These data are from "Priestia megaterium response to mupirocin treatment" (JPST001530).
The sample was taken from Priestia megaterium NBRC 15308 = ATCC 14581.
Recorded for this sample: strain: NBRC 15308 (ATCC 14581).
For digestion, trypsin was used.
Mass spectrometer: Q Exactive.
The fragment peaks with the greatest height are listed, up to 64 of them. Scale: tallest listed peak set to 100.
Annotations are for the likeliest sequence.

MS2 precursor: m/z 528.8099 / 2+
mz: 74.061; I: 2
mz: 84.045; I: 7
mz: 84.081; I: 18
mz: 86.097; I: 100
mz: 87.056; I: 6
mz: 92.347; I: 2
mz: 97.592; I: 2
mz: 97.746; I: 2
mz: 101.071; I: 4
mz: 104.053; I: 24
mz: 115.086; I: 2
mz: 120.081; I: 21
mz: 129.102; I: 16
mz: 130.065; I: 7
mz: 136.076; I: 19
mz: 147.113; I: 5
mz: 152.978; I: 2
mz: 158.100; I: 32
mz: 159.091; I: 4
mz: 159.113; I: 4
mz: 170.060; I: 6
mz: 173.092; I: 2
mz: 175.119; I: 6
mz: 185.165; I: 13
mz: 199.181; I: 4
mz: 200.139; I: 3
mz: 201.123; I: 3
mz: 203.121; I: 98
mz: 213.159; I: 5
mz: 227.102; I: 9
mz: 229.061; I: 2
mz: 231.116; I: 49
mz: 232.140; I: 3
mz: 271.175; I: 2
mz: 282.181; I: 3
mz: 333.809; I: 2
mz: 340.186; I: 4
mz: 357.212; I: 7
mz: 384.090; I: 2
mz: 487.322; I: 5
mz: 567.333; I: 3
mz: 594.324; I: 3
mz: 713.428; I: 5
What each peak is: 147.113 is y(1) +K, 487.322 is y(4) +LNL, 357.212 is y(6)^2 +PE, 231.116 is b(2) +MV, 129.102 is y(1)-H2O, 203.121 is a(2), 185.165 is internal VI-CO, 213.159 is internal VI, 227.102 is internal PE, 340.186 is internal IPE, 84.045 is immonium E-H2O, 84.081 is immonium K-NH3, 86.097 is immonium L/I, 87.056 is immonium N, 104.053 is immonium M
Likeliest peptide: MVIPELNLK
Estimated confidence: 95%
Alternative assignments: none found
PTMs: none | Elemental formula: C48H85N11O13S | Monoisotopic mass: 1055.6049 Da | Mass error: +0.3 ppm | Share of listed intensity explained: 70% | Cleavages seen: 4 of 8 | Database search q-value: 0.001 | From protein: Peptidase S49 family protein (BG04_1550, A0A0B6AKB1) | Location: 166-174 | Taxon: Priestia megaterium | Measured neutral mass: 1055.605 Da | Residues the ladder does not order: M1-V2, P4-E5, L6-L8